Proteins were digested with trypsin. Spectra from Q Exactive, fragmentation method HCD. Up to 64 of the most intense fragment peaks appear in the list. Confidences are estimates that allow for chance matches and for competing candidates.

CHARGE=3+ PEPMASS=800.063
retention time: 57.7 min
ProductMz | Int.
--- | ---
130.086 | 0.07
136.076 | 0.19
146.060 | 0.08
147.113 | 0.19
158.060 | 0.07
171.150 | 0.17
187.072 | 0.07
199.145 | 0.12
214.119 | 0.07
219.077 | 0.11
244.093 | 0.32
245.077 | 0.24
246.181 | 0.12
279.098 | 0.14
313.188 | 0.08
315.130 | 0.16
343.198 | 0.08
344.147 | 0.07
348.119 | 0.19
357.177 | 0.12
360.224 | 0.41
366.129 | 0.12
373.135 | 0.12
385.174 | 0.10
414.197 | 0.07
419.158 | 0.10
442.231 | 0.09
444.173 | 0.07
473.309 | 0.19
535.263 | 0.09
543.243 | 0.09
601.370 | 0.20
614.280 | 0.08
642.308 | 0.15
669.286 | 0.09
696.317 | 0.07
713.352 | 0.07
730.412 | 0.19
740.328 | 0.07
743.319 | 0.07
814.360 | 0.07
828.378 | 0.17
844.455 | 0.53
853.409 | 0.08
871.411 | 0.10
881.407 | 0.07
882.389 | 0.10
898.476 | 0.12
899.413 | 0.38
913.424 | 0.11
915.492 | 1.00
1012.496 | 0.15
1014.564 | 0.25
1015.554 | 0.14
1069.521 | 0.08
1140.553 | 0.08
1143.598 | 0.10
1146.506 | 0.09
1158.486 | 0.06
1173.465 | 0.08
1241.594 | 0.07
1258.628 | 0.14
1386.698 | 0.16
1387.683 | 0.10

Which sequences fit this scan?
VVNEAEADALGADEVANEQINVK
Confidence: confident, 99%

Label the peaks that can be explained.
| m/z | ion |
|---|---|
| 130.086 | y(1)-17 |
| 147.113 | y(1) |
| 171.150 | a(2) |
| 187.072 | internal AD |
| 199.145 | b(2) |
| 214.119 | internal VN |
| 244.093 | internal NE |
| 245.077 | internal DE |
| 246.181 | y(2) |
| 313.188 | b(3) |
| 315.130 | internal NEA |
| 343.198 | y(3)-17 |
| 344.147 | internal DEV |
| 357.177 | internal DALG |
| 360.224 | y(3) |
| 373.135 | internal GADE |
| 414.197 | internal VNEA |
| 442.231 | b(4) |
| 444.173 | internal NEAE |
| 473.309 | y(4) |
| 601.370 | y(5) |
| 642.308 | b(6) |
| 696.317 | b(7)-17 |
| 713.352 | b(7) |
| 730.412 | y(6) |
| 828.378 | b(8) |
| 844.455 | y(7) |
| 881.407 | b(9)-18 |
| 882.389 | b(9)-17 |
| 898.476 | y(8)-17 |
| 899.413 | b(9) |
| 915.492 | y(8) |
| 1012.496 | b(10) |
| 1014.564 | y(9) |
| 1069.521 | b(11) |
| 1140.553 | b(12) |
| 1143.598 | y(10) |
| 1241.594 | y(11)-17 |
| 1258.628 | y(11) |
| 1386.698 | y(13) |

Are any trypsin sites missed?
None present.